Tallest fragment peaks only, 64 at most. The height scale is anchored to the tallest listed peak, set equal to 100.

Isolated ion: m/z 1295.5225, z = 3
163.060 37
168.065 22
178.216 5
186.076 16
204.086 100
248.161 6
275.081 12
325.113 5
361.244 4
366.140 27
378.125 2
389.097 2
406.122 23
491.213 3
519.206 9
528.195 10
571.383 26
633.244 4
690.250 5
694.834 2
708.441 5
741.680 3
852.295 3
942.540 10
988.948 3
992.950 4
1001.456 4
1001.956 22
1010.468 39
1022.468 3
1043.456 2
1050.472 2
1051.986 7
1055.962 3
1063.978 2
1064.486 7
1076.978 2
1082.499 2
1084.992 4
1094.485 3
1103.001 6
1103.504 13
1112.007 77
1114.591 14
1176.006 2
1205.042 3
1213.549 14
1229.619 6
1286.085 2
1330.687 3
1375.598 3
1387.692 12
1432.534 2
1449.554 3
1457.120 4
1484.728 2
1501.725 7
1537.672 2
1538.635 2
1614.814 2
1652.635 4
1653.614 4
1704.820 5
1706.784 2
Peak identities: 248.161 (y2) | 361.244 (y3) | 571.383 (y5) | 708.441 (y6) | 942.540 (y8) | 1114.591 (y10) | 1229.619 (y11) | 1387.692 (y13) | 1501.725 (y14) | 1614.814 (y15) | 275.081 (b2) | 406.122 (b3) | 519.206 (b4) | 633.244 (b5) | 1449.554 (b13) | 389.097 (b3-NH3) | 1432.534 (b13-NH3) | 378.125 (a3) | 491.213 (a4) | 168.065 (HexNAc-2H2O) | 186.076 (HexNAc-H2O) | 204.086 (HexNAc) | 366.140 (HexHexNAc) | 528.195 (Hex2HexNAc) | 741.680 (Y1+++) | 1010.468 (Y0++) | 1112.007 (Y1++) | 1213.549 (Y2++) | 1375.598 (Y4++)
Possible identities:
1. C(cam)NMIN(HexNAc2Hex9)GTDGDSFHPLITK (prob. 0.90)
Modified residues: carbamidomethylation on C1 and an N-glycan of composition HexNAc2Hex9 on N5
Molecular formula: C155H250N26O84S2
Calculated monoisotopic mass: 3883.5532 Da
Backbone bonds with an ion: 11 of 17
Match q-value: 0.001
Species: Homo sapiens
Order taken from the database: C1-N2, G6-T7, G9-D10, S11-F12, P14-L15, T17-K18

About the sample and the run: Source organism: Homo sapiens. Sample conditions: material: retinal pigment epithelium, organelle-enriched fraction; clinical group: early AMD (Minnesota Grading System stage 2). The digesting enzyme was trypsin. MS instrument: Orbitrap Fusion Lumos.